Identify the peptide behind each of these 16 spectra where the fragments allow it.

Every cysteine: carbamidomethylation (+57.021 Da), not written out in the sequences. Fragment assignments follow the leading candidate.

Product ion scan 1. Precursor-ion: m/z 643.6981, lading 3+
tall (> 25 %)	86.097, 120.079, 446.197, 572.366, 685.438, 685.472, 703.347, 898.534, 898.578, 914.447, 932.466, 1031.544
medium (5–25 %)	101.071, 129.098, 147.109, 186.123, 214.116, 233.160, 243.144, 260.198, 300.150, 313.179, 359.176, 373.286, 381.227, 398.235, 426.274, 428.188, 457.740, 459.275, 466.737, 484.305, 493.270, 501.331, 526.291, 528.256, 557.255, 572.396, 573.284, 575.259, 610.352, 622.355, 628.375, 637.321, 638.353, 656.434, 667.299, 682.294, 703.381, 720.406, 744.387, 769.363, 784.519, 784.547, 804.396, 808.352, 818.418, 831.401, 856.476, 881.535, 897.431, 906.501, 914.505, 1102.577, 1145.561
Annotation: {"imm(L/I)": 86.097, "imm(Q)": 101.071, "y2": 260.198, "y3": 373.286, "b9-H2O(2+)": 457.740, "b9(2+)": 466.737, "y4-NH3": 484.305, "y4": 501.331, "y5": 572.366, "b11(2+)": 573.284, "y6": 685.472, "y7": 784.519, "y8-NH3": 881.535, "y8": 898.578, "b9-H2O": 914.447, "b9": 932.466, "b10": 1031.544, "b11": 1145.561}
Possible identities:
1) KTGLSSEQTVNVLAQILK | 90%
Molecular formula: C84H149N23O28
Precursor error: -11.3 ppm
Bond coverage: 8 of 17
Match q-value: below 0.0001
Organism: Homo sapiens
Stretches of unproven order: K1-T9, L17-K18

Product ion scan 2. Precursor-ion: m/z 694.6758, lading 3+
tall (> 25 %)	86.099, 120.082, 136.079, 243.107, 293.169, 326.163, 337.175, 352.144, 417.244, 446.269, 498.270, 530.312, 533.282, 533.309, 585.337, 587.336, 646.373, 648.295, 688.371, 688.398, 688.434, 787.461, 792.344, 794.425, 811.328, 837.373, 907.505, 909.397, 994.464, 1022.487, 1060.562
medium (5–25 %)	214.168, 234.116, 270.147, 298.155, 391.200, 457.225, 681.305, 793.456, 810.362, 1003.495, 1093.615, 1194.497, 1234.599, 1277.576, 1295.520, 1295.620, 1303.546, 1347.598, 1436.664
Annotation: {"imm(L/I)": 86.099, "imm(F)": 120.082, "y3": 417.244, "y11(2+)": 587.336, "b12(2+)": 648.295, "y6": 688.398, "y7": 787.461, "b8": 909.397, "b9": 1022.487, "y10": 1060.562, "b12-H2O": 1277.576}
Possible identities:
1) [Gln->pyro-Glu]-QTPDFHTVIGDTVTGLLER | 90%
Molecular formula: C92H144N24O31
Precursor error: -17.9 ppm
Bond coverage: 5 of 18
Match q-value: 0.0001
Organism: Homo sapiens
Stretches of unproven order: Q1-V8, G10-T12, T14-L16, L17-R19

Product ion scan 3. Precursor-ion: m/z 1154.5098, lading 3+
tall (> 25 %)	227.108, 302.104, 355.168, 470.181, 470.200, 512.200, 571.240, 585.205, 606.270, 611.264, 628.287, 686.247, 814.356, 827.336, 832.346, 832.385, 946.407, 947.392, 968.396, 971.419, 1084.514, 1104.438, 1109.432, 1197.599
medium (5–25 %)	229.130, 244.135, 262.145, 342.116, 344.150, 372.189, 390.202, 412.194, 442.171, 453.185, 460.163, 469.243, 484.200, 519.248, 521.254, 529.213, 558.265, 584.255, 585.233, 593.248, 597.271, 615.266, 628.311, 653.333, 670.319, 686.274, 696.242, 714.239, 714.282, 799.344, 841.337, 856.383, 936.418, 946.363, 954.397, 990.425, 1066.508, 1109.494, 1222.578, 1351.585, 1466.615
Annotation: {"y2": 262.145, "b3": 302.104, "y3-H2O": 372.189, "y3": 390.202, "b5-NH3": 512.200, "y4": 519.248, "y5": 606.270, "b6-NH3": 611.264, "b6": 628.287, "y7-H2O": 814.356, "y7": 832.385, "y8": 946.407, "b9-NH3": 954.397, "y16(2+)": 968.396, "b9": 971.419, "b10-H2O": 1066.508, "b10": 1084.514, "y9": 1109.494, "b11": 1197.599, "y10": 1222.578, "y11": 1351.585, "y12": 1466.615}
Possible identities:
1) DGELNVLDDILTEVPEQDDELYNPESEQDK | 99%
Molecular formula: C146H225N35O62
Precursor error: -13.1 ppm
Bond coverage: 16 of 29
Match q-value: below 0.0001
Organism: Homo sapiens
Stretches of unproven order: D1-E3, L4-V6, L7-D9, T12-V14, P15-D18, P24-E25, D29-K30

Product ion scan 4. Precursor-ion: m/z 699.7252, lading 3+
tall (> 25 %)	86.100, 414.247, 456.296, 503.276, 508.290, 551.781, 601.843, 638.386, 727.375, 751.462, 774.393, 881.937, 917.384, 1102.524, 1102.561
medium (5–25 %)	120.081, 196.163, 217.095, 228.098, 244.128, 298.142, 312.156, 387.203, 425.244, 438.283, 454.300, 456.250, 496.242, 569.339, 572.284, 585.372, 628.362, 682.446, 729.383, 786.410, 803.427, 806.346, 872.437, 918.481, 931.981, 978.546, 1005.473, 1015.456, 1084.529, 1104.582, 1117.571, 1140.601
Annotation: {"y2-H2O": 244.128, "y4": 503.276, "y10(2+)": 551.781, "b7": 682.446, "b8-H2O": 751.462, "y7-NH3": 786.410, "y7": 803.427, "y9": 1005.473, "y10-H2O": 1084.529, "y10": 1102.524}
Possible identities:
1) LSALALLSLLPSDNSVIQDK | 90%
Molecular formula: C93H161N23O31
Precursor error: -9.1 ppm
Bond coverage: 5 of 19
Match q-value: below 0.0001
Organism: Homo sapiens
Stretches of unproven order: L1-L7, S8-L10, S12-D13, N14-V16, I17-K20

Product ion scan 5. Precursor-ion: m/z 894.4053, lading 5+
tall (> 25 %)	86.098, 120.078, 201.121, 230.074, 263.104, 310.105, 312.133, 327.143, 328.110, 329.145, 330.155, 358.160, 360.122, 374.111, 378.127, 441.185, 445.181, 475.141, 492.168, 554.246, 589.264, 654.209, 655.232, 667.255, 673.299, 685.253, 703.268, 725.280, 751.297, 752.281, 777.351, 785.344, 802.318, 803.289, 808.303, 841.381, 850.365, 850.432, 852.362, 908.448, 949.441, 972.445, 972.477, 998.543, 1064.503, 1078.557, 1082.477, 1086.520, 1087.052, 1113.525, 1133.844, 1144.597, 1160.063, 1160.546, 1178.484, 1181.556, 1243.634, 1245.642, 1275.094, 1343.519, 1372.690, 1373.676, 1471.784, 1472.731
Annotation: {"imm(L/I)": 86.098, "imm(F)": 120.078, "b3-H2O": 328.110, "internal-VND": 329.145, "internal-LED": 358.160, "internal-DFD": 378.127, "internal-NDFD": 492.168, "b6-H2O": 685.253, "b6": 703.268, "y14(2+)": 850.432, "b9": 972.445, "y16(2+)": 972.477, "y8-NH3": 998.543, "y18(2+)": 1086.520, "y29(3+)": 1133.844, "y9": 1144.597, "y19(2+)": 1160.063, "y10": 1243.634, "y11": 1372.690, "y23(2+)": 1373.676, "y12": 1471.784}
Possible identities:
1) EESLEDVLGPPPDNDDVVNDFDIEDEVVEVENREENLLK | 90%
Molecular formula: C190H295N47O77
Precursor error: -15.9 ppm
Bond coverage: 12 of 38
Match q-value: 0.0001
Organism: Homo sapiens
Stretches of unproven order: E1-D6, V7-G9, P11-D16, V17-D20, D22-I23, E24-D25, E26-V27, E31-K39

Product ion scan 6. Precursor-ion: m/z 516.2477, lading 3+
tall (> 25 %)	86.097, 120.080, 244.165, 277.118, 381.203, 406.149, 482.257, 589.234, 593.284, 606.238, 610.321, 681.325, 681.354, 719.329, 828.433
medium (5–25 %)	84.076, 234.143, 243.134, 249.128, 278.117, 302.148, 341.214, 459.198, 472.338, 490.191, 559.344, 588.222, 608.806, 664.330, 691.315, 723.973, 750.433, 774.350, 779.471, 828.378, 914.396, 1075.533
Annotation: {"imm(L/I)": 86.097, "imm(F)": 120.080, "y2": 234.143, "internal-EL": 243.134, "internal-FE": 277.118, "y4": 482.257, "b5-H2O": 588.222, "y5-NH3": 593.284, "b5": 606.238, "y5": 610.321, "y6-NH3": 664.330, "y6": 681.354, "b6": 719.329, "y7": 828.433}
Possible identities:
1) EAFEELFAQTFSK | 90%
Molecular formula: C72H103N15O23
Precursor error: -8.9 ppm
Bond coverage: 6 of 12
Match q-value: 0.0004
Organism: Homo sapiens
Stretches of unproven order: E1-E5, T10-F11, S12-K13

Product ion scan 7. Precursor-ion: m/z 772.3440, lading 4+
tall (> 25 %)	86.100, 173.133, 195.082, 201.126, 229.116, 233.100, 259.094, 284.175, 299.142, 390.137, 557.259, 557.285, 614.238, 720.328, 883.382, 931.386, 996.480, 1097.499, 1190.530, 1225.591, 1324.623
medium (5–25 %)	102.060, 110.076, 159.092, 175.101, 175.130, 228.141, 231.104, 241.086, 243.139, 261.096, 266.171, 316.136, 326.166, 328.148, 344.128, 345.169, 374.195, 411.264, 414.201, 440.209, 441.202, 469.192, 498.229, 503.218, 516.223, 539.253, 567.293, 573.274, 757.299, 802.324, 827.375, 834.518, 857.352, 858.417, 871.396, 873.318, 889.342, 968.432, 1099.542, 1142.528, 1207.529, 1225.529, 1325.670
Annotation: {"imm(W)": 159.092, "b2": 201.126, "y2": 284.175, "b4-H2O": 498.229, "internal-EELM": 503.218, "y5-H2O": 539.253, "y5": 557.259, "y6": 720.328, "b7": 802.324, "y7": 883.382, "y8": 996.480, "y10": 1225.591}
Possible identities:
1) SIWENGDSLEELMEEVQTLYYSADHK | 90%
Molecular formula: C135H200N32O49S
Precursor error: -12.7 ppm
Bond coverage: 8 of 25
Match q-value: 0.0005
Organism: Homo sapiens
Stretches of unproven order: S1-I2, W3-D7, S8-V16, Q17-T18, S22-D24, H25-K26

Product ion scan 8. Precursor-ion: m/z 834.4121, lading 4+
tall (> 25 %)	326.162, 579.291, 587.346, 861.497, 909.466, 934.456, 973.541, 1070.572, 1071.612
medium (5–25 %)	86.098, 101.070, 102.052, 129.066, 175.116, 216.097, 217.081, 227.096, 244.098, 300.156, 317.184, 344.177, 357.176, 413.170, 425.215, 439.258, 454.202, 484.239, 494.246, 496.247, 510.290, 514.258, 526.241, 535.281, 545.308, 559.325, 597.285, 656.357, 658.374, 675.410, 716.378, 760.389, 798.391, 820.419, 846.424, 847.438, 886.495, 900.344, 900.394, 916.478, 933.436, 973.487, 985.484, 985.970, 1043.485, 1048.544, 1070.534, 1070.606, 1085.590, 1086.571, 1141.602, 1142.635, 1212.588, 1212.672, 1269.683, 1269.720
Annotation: {"imm(L/I)": 86.098, "imm(Q)": 101.070, "y1": 175.116, "b3": 344.177, "internal-GLEG": 357.176, "b4-H2O": 439.258, "internal-PSGLE": 484.239, "internal-PAAGQA": 496.247, "b5-H2O": 510.290, "y5": 587.346, "b6": 656.357, "y6": 716.378, "y8": 886.495, "y9": 973.541, "y18(2+)": 985.484, "y10": 1070.572, "y11": 1141.602, "y12": 1212.672, "y13": 1269.683}
Possible identities:
1) ETLLAQPAAGQATIPEWCQGAAPSGLEGELLR | 90%
Molecular formula: C145H232N40O48S
Precursor error: -14.1 ppm
Bond coverage: 12 of 31
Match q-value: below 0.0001
Organism: Homo sapiens
Stretches of unproven order: E1-L3, L4-Q6, P7-I14, P15-Q19, G25-L26, G28-L31

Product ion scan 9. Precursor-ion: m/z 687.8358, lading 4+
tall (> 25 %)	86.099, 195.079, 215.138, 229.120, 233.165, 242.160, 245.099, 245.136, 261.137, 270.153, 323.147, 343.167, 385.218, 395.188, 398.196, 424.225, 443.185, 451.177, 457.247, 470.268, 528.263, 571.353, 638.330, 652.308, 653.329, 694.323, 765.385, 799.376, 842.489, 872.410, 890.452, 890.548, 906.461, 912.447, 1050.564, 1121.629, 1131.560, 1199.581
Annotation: {"imm(L/I)": 86.099, "b6": 652.308, "b7": 799.376, "b16(2+)": 872.410, "y8": 906.461, "b8": 912.447}
Possible identities:
1) HSQDLAFLSM[Oxidation]LNDIAAVPATAM[Oxidation]PFR | 60%

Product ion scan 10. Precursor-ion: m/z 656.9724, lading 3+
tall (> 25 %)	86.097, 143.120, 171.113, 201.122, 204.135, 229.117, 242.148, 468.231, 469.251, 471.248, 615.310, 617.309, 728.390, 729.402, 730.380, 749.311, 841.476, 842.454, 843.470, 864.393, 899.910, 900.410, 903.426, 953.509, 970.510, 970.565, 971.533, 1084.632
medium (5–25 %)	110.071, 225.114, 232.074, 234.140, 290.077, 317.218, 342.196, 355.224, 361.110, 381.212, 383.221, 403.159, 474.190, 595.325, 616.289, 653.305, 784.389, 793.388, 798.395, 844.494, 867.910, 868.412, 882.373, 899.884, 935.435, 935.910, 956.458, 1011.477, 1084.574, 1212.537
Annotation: {"imm(L/I)": 86.097, "imm(H)": 110.071, "a2": 143.120, "b2": 171.113, "y2": 204.135, "b3": 242.148, "y3": 317.218, "y5": 595.325, "y13(2+)": 784.389, "y14(2+)": 864.393, "y15(2+)": 899.910, "y15(2+) iso1": 900.410, "y16(2+)": 935.435, "y10": 1212.537}
Possible identities:
1) VAACELLHSM[Oxidation]VM[Oxidation]FMLGK | 95%
Molecular formula: C85H141N21O24S4
Precursor error: -19.7 ppm
Bond coverage: 8 of 16
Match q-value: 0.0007
Organism: Homo sapiens
Stretches of unproven order: E5-L7, H8-M12, F13-M14, G16-K17

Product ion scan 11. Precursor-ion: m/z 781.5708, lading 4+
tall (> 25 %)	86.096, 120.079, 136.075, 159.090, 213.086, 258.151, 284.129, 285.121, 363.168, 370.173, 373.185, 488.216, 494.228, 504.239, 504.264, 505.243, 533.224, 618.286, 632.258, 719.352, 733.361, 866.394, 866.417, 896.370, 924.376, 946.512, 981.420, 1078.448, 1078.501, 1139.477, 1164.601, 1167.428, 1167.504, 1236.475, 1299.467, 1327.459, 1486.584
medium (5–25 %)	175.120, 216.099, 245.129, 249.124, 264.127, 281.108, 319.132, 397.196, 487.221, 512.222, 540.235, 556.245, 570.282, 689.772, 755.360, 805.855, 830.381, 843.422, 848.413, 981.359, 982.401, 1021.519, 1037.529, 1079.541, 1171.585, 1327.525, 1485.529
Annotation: {"imm(F)": 120.079, "imm(Y)": 136.075, "imm(W)": 159.090, "y1": 175.120, "internal-GSA": 216.099, "internal-FTN": 363.168, "internal-PGSAG": 370.173, "b3": 373.185, "y4": 504.264, "b6": 632.258, "y6": 719.352, "y15(2+)": 805.855, "y7-H2O": 848.413, "y7": 866.417, "b8": 924.376, "y9": 1078.501, "b11": 1327.525}
Possible identities:
1) TRDGSDYEGWCWPGSAGYPDFTNPTMR | 90%
Molecular formula: C136H187N37O45S2
Precursor error: -12.2 ppm
Bond coverage: 10 of 26
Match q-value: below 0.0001
Organism: Homo sapiens
Stretches of unproven order: T1-D3, G4-D6, Y7-E8, G9-C11, P13-Y18, P19-D20, T22-N23, P24-M26

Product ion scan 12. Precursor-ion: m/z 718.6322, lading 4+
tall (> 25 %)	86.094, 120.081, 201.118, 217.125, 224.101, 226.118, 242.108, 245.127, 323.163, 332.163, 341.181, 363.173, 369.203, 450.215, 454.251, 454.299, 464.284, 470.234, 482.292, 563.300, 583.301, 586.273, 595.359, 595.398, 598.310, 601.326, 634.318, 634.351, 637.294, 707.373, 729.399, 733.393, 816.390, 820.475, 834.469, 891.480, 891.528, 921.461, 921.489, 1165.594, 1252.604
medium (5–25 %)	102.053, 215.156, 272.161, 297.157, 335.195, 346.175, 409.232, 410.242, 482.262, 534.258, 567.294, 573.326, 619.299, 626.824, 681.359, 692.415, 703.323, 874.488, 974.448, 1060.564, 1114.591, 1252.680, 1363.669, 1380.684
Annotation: {"imm(L/I)": 86.094, "imm(F)": 120.081, "internal-APG": 226.118, "internal-SAL": 272.161, "internal-PQA": 297.157, "y3": 335.195, "internal-PGSV": 341.181, "y4": 450.215, "a5": 454.299, "b5-H2O": 464.284, "b5": 482.292, "y5": 563.300, "y11(2+)": 583.301, "y12(2+)": 626.824, "y6": 634.351, "y8": 834.469, "b9-NH3": 874.488, "b9": 891.528, "y9": 921.489, "y11": 1165.594, "y13-NH3": 1363.669, "y13": 1380.684}
Possible identities:
1) LPSALLPQAPGSVLFQSPFSTVALDTSK | 90%
Molecular formula: C132H211N31O40
Precursor error: -15.1 ppm
Bond coverage: 11 of 27
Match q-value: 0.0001
Organism: Homo sapiens
Stretches of unproven order: L1-L5, L6-A9, P10-F15, P18-F19, T21-V22, T26-K28

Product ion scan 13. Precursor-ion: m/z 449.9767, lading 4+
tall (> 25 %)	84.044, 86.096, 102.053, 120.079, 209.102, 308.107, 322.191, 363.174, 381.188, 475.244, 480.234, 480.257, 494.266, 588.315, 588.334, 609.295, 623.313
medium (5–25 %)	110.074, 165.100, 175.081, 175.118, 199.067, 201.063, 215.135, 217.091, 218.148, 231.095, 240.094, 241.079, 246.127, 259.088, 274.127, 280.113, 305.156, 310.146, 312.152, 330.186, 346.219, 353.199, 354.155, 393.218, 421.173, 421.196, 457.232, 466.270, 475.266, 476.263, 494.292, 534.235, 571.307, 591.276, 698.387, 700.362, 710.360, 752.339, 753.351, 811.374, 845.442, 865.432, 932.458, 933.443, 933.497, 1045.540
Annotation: {"imm(E-H2O)": 84.044, "imm(L/I)": 86.096, "imm(E)": 102.053, "imm(H)": 110.074, "b2": 209.102, "y2": 218.148, "b3": 310.146, "b4-H2O": 363.174, "b4": 381.188, "y4-H2O": 457.232, "a5": 466.270, "y4": 475.244, "b5-H2O": 476.263, "b5": 494.266, "y5-NH3": 571.307, "y5": 588.334, "b6": 623.313, "y6-H2O": 698.387, "b7": 752.339, "y7": 845.442, "b8": 865.432, "y8": 932.458, "y9": 1045.540}
Possible identities:
1) HATALEELSEQLEQAK | 99%
Molecular formula: C76H125N21O29
Precursor error: -9.7 ppm
Bond coverage: 11 of 15
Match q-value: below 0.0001
Organism: Homo sapiens
Stretches of unproven order: H1-A2, E10-Q11, E13-Q14, A15-K16

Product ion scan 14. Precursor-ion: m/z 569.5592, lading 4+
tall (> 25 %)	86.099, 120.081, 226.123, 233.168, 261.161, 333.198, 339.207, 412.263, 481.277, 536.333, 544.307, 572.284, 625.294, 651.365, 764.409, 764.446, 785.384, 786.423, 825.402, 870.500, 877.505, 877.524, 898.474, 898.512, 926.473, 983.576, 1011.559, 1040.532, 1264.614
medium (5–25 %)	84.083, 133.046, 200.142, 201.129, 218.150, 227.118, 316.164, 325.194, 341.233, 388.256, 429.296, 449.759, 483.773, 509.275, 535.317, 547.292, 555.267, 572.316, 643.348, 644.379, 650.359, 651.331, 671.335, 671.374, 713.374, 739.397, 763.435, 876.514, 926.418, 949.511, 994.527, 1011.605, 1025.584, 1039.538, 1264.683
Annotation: {"imm(L/I)": 86.099, "y2-NH3": 316.164, "y2": 333.198, "b3": 341.233, "b4": 412.263, "b8(2+)": 449.759, "b5-NH3": 555.267, "y4": 625.294, "b6": 671.374, "y6": 825.402, "b16-H2O(2+)": 898.512, "y7": 926.473, "y17-H2O(2+)": 994.527, "b9": 1011.559, "y8": 1039.538}
Possible identities:
1) RLAACVNLIPQITSIYEWK | 99%
Molecular formula: C104H167N27O28S
Precursor error: -5.2 ppm
Bond coverage: 10 of 18
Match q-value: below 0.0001
Organism: Homo sapiens
Stretches of unproven order: R1-A3, C5-V6, N7-L8, P10-Q11, S14-I15, Y16-E17, W18-K19

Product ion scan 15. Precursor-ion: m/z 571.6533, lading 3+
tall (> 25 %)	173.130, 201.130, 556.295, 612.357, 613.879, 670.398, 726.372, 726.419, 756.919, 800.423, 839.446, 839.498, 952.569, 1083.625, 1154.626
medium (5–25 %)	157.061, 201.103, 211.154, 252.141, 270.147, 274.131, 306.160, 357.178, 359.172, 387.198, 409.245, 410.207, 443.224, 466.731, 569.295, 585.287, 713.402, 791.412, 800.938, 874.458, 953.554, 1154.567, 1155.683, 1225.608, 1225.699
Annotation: {"a2": 173.130, "b3-H2O": 270.147, "y2": 306.160, "b4-H2O": 357.178, "y3": 443.224, "y4": 556.295, "y13(2+)": 713.402, "y6": 726.419, "y14(2+)": 756.919, "y7": 839.498, "b9": 874.458, "y8": 952.569, "y9": 1083.625, "y11": 1225.699}
Possible identities:
1) LSSSLAAMLIGILHMR | 99%
Molecular formula: C75H133N21O20S2
Precursor error: -5.6 ppm
Bond coverage: 10 of 15
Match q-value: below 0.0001
Organism: Homo sapiens
Stretches of unproven order: L1-S2, S4-L5, G11-I12, M15-R16

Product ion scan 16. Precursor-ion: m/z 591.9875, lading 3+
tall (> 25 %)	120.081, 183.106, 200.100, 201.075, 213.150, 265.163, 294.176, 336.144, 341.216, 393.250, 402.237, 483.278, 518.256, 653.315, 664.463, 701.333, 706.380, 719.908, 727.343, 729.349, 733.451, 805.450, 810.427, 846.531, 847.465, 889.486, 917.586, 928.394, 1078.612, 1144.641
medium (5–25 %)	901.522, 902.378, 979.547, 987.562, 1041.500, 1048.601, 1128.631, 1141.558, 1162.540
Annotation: {"imm(F)": 120.081, "internal-GAA": 200.100, "y2": 294.176, "internal-VLQ": 341.216, "y3": 393.250, "a8": 701.333, "y14(2+)": 719.908, "b8": 729.349, "y6": 733.451, "y7": 846.531, "y8": 917.586, "b11": 1041.500}
Possible identities:
1) MGFPPGAAQALVLQVFK | 90%
Molecular formula: C84H132N20O20S
Precursor error: -13.6 ppm
Bond coverage: 7 of 16
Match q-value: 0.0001
Organism: Homo sapiens
Stretches of unproven order: M1-F3, P4-A8, V12-Q14, F16-K17

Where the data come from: Sample source (organism): Homo sapiens. Tryptic digest of 4 µg cell lysate injected directly onto a 2 m, 100 µm i.d. monolithic silica C18 capillary column; 8 h gradient at 500 nL/min; TripleTOF 5600. Proteins were proteolysed with trypsin. Data acquired on TripleTOF 5600.